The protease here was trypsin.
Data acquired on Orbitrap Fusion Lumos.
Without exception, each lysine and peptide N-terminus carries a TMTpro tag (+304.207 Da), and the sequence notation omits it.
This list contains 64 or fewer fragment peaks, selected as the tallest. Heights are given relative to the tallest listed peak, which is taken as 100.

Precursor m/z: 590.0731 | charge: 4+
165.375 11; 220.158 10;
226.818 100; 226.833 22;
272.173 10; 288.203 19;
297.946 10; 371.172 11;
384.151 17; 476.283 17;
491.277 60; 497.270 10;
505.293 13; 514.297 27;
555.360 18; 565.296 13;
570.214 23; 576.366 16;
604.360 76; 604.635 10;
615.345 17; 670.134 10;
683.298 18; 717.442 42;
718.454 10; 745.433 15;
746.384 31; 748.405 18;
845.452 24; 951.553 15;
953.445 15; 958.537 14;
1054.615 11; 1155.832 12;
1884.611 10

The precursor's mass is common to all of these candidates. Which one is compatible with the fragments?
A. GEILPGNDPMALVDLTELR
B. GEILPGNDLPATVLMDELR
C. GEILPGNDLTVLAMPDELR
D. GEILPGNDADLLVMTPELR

Option D.

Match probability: 99%
Peak identities: 288.20: y_2; 384.15: PGND internal; 491.28: b_2; 497.27: y_4-NH3; 514.30: y_4; 570.21: PGNDAD internal; 576.37: a_3; 604.36: b_3; 615.35: y_5; 717.44: b_4; 746.38: y_6; 845.45: y_7; 958.54: y_8